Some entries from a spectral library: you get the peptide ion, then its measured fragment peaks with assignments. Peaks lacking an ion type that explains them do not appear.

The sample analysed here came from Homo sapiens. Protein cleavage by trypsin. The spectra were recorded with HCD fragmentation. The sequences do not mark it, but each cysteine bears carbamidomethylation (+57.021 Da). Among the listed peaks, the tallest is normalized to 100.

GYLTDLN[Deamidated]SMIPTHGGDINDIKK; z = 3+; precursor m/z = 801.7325
187.14 : 49% int. LT-CO;
193.10 : 67% a(2);
201.12 : 8% int. DL-CO;
215.14 : 39% int. LT;
221.09 : 62% b(2);
229.12 : 5% int. DL;
275.21 : 20% y(2);
312.16 : 15% int. LTD-H2O;
316.10 : 5% int. N[Deamidated]SM-H2O;
330.17 : 16% int. LTD;
334.11 : 17% int. N[Deamidated]SM;
334.18 : 29% b(3);
388.29 : 14% y(3);
417.21 : 14% b(4)-H2O;
435.22 : 6% b(4);
447.19 : 9% int. LN[Deamidated]SM;
548.79 : 9% y(10)^2;
639.33 : 5% y(12)-NH3^2;
647.84 : 62% y(12)^2;
704.38 : 15% y(13)^2;
730.45 : 14% y(6);
813.42 : 24% y(15)^2;
870.93 : 67% y(16)^2;
927.48 : 43% y(17)^2;
959.51 : 26% y(9);
984.99 : 27% y(18)^2;
985.48 : 40% y(18)^2 iso1;
1026.51 : 6% y(19)-H2O^2;
1026.99 : 18% y(19)-NH3^2;
1035.51 : 27% y(19)^2;
1276.67 : 7% y(12)-H2O;
1294.67 : 100% y(12)
Chance of being right: 99%